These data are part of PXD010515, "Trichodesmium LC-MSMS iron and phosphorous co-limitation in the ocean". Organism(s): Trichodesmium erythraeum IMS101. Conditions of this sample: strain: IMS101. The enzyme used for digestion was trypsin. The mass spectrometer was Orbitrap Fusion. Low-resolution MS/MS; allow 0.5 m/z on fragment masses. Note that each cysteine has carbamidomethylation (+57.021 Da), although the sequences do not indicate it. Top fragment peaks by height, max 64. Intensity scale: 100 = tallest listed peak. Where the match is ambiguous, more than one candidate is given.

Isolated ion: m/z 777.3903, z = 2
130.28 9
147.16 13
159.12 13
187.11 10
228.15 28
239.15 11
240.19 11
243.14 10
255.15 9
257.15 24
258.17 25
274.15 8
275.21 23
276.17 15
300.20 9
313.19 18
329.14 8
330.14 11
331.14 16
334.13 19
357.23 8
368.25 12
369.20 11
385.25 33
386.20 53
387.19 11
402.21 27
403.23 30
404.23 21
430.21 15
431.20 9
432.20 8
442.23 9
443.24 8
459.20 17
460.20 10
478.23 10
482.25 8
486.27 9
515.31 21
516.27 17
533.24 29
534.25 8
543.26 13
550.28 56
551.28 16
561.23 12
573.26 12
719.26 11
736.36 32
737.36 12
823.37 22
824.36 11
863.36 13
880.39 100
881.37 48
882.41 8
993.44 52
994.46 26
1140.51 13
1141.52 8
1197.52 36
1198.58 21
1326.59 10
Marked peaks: 147.16 is y1; 275.21 is y2; 403.23 is y3; 550.28 is y4; 736.36 is y5; 823.37 is y6; 880.39 is y7; 993.44 is y8; 1140.51 is y9; 1197.52 is y10; 1326.59 is y11; 228.15 is b3; 357.23 is b4; 561.23 is b6; 257.15 is y2-H2O; 258.17 is y2-NH3; 385.25 is y3-H2O; 863.36 is y7-NH3; 543.26 is b6-H2O; 329.14 is a4; 386.20 is a5 or y3-NH3; 533.24 is a6 or y4-NH3; 159.12 is imm W; 551.28 is y4 iso1; 737.36 is y5 iso1; 824.36 is y6 iso1; 881.37 is y7 iso1; 994.46 is y8 iso1; 1141.52 is y9 iso1; 1198.58 is y10 iso1
Putative peptide: GGIEGFLGSWFQQK [near certain, 99%]
Modifications: none | Error: -0.9 ppm | Intensity explained: 65% | Taxon: Trichodesmium erythraeum | Stretches of unproven order: G1-I3